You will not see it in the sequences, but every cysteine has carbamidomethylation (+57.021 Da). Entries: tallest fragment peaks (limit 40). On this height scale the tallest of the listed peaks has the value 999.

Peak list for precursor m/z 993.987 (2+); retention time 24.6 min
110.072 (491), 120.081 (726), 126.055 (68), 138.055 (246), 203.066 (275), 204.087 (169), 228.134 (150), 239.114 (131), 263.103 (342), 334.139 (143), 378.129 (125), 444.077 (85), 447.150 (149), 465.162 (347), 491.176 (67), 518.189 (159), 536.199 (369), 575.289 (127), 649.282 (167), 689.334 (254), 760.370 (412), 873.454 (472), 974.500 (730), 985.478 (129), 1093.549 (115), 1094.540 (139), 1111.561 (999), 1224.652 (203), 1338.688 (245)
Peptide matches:
1. SDFDALNIHTLANGGTQGR (prob. 99%)
Modified residues: none | Cleavages seen: 11 of 18 | Observed mass: 1985.959 Da
Assigned peaks:
m/z 110.072: immonium H
m/z 120.081: immonium F
m/z 203.066: b2
m/z 228.134: int LN
m/z 239.114: int HT
m/z 263.103: int DF
m/z 334.139: int FDA
m/z 378.129: int DFD
m/z 447.150: b4-H2O
m/z 465.162: b4
m/z 518.189: b5-H2O
m/z 536.199: b5
m/z 575.289: y6
m/z 649.282: b6
m/z 689.334: y7
m/z 760.370: y8
m/z 873.454: y9
m/z 974.500: y10
m/z 985.478: parent-NH3++
m/z 1093.549: y11-H2O
m/z 1094.540: y11-NH3
m/z 1111.561: y11
m/z 1224.652: y12
m/z 1338.688: y13

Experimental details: Digestion was done with trypsin. The instrument used was Q Exactive.